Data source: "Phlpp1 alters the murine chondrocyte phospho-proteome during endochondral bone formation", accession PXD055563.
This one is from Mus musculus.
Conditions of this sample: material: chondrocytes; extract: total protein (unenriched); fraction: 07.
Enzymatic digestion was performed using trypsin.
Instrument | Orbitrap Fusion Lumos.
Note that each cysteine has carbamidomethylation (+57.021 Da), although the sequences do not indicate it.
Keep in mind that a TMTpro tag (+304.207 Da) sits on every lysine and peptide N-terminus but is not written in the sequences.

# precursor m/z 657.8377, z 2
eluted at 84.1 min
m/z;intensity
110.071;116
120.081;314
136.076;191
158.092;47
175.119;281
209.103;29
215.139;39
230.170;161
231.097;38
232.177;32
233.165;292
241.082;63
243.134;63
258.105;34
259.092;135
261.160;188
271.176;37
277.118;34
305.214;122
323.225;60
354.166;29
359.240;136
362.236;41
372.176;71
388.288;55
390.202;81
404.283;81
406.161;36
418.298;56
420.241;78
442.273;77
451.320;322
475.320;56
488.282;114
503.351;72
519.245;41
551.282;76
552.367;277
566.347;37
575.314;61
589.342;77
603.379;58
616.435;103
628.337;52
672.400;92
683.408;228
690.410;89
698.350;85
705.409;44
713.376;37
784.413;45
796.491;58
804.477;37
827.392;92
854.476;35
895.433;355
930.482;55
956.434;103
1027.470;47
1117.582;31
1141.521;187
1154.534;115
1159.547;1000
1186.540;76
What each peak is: y1 +R at 175.12, y3 +AL at 359.24, y4 +E at 488.28, y7 +MFE at 895.43, b1 +D at 420.24, b2 +M at 551.28, b3 +F at 698.35, b4 +E at 827.39, b5 +E at 956.43, b6 +A at 1027.47, y1-NH3 at 158.09, y2-NH3 at 271.18, int FEE at 406.16, imm. F at 120.08, cleaved tag at 305.21
Interpretation: DMFEEALR - very strong
PTMs: only the fixed ones
Monoisotopic mass: 1313.6610 Da
Intensity explained: 27%
Bond coverage: 7 of 7
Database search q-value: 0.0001
Protein: DNA replication licensing factor MCM4 (Mcm4, P49717)
Residues: 837-844
Precursor neutral mass: 1313.661 Da
Order taken from the database: none